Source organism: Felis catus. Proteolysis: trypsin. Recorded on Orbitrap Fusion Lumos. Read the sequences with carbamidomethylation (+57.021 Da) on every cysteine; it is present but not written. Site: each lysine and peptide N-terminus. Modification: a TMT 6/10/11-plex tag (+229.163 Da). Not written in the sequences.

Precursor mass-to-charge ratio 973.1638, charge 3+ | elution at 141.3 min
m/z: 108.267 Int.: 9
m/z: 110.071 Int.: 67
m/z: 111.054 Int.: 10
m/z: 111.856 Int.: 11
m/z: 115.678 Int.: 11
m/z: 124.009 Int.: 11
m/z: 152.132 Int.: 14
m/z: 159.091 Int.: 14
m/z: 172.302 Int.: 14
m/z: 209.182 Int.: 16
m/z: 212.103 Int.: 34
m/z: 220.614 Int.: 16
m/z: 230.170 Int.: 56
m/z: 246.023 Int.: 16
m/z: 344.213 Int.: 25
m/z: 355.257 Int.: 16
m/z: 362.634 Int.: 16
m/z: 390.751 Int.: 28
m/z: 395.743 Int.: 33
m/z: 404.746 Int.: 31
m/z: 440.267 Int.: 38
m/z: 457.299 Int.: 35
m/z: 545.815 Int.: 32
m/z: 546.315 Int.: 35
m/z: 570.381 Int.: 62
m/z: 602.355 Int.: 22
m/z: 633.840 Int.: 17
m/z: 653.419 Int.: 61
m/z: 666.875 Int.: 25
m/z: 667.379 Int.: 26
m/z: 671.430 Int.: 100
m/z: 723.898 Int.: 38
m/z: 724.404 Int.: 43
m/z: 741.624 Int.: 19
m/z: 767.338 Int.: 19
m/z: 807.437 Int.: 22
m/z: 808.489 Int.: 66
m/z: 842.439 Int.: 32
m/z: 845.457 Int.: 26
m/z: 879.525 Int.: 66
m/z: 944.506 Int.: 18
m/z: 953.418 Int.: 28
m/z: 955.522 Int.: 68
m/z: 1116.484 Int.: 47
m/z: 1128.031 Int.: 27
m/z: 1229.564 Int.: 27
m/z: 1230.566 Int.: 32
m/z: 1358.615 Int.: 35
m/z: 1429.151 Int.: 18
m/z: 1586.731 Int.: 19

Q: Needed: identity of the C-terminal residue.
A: Arginine, symbol R.

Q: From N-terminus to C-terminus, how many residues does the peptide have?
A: 22 residues.

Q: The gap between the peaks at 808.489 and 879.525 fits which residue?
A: The match is alanine (A): gap 71.036, residue mass 71.037.

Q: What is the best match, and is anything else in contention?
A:
1) NIITHAPNLENIELYWNSYNNR, 99%

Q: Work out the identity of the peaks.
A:
767.338 y_6
953.418 y_7 +W
1116.484 y_8 +Y
1229.564 y_9 +L
1358.615 y_10 +E
344.213 b_1 +N
457.299 b_2 +I
570.381 b_3 +I
671.430 b_4 +T
808.489 b_5 +H
404.746 b_5(2+)
879.525 b_6 +A
440.267 b_6(2+)
545.815 b_8(2+) +PN
602.355 b_9(2+) +L
666.875 b_10(2+) +E
723.898 b_11(2+) +N
653.419 b_4-H2O
395.743 b_5-H2O(2+)
212.103 internal-PN
110.071 imm(H)
159.091 imm(W)
230.170 cleaved tag
546.315 b_8(2+) isotope
667.379 b_10(2+) isotope
724.404 b_11(2+) isotope
1230.566 y_9 isotope

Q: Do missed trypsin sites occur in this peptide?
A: No missed cleavages.

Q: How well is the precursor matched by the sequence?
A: From the calculated m/z, 973.1647, an error of -0.9 ppm follows.